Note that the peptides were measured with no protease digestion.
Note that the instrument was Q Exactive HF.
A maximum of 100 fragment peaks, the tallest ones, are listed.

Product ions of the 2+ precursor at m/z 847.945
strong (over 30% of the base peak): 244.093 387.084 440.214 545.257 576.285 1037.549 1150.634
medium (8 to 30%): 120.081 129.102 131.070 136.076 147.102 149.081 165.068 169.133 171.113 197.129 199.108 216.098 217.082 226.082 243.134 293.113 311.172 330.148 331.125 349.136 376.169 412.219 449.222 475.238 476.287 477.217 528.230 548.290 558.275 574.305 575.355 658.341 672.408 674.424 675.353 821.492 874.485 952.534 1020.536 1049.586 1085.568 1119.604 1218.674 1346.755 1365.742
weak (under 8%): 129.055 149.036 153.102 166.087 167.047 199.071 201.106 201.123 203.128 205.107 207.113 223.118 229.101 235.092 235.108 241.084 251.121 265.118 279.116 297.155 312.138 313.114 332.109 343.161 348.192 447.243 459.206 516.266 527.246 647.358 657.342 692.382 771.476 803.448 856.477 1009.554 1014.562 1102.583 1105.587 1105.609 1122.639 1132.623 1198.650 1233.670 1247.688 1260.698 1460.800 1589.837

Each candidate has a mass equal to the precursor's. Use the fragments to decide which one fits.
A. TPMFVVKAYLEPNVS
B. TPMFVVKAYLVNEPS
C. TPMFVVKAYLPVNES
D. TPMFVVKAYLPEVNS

Final answer: C, TPMFVVKAYLPVNES. b and y ions with a match: 16 for A, 16 for B, 21 for C and 17 for D.

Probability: 0.99
Peaks accounted for:
* 235.092 = y2
* 349.136 = y3
* 545.257 = y5
* 658.341 = y6
* 1020.536 = y9
* 1119.604 = y10
* 1218.674 = y11
* 1365.742 = y12
* 199.108 = b2
* 330.148 = b3
* 477.217 = b4
* 576.285 = b5
* 675.353 = b6
* 803.448 = b7
* 874.485 = b8
* 1037.549 = b9
* 1150.634 = b10
* 1247.688 = b11
* 1346.755 = b12
* 1460.800 = b13
* 1589.837 = b14
* 217.082 = y2-H2O
* 331.125 = y3-H2O
* 332.109 = y3-NH3
* 527.246 = y5-H2O
* 528.230 = y5-NH3
* 1102.583 = y10-NH3
* 312.138 = b3-H2O
* 459.206 = b4-H2O
* 558.275 = b5-H2O
* 657.342 = b6-H2O
* 856.477 = b8-H2O
* 1132.623 = b10-H2O
* 171.113 = a2
* 449.222 = a4
* 548.290 = a5
* 647.358 = a6
* 1009.554 = a9
* 1122.639 = a10
* 169.133 = internal PV-CO
* 197.129 = internal PV
* 201.106 = internal PM-CO
* 207.113 = internal AY-CO
* 216.098 = internal NE-CO
* 226.082 = internal NE-H2O
* 229.101 = internal PM
* 235.108 = internal AY
* 244.093 = internal NE
* 251.121 = internal MF-CO
* 279.116 = internal MF
* 311.172 = internal PVN
* 343.161 = internal VNE
* 348.192 = internal AYL
* 376.169 = internal PMF
* 440.214 = internal PVNE
* 475.238 = internal PMFV
* 476.287 = internal KAYL
* 574.305 = internal PMFVV
* 120.081 = imm F
* 136.076 = imm Y